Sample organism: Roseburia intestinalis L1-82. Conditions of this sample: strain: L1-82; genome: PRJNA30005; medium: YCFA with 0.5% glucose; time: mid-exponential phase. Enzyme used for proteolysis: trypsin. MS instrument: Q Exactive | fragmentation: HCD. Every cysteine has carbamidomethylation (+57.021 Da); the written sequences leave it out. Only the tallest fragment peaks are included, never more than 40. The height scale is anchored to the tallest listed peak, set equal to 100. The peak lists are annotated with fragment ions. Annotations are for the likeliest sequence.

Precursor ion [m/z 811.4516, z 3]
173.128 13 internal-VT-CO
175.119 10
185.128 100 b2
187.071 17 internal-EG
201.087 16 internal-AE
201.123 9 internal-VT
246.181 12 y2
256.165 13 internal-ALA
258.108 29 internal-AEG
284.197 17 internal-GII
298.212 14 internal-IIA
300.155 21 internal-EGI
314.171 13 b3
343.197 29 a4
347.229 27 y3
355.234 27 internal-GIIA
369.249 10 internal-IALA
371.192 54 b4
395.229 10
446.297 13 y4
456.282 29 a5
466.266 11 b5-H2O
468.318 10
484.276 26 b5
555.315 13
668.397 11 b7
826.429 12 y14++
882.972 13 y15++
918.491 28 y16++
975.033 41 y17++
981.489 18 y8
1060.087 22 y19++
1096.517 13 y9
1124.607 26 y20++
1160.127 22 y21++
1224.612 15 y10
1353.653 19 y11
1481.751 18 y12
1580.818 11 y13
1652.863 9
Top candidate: IAEGIIALAVKEKDNYEEVTVK
Confidence: 0.99
Calculated monoisotopic mass: 2431.3210 Da | Error: +4.9 ppm | Share of listed intensity explained: 94% | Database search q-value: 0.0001 | Protein: Large ribosomal subunit protein bL17 (rplQ, C7GCX2) | Position in protein: 44-65 | Order taken from the database: N15-E18, V21-K22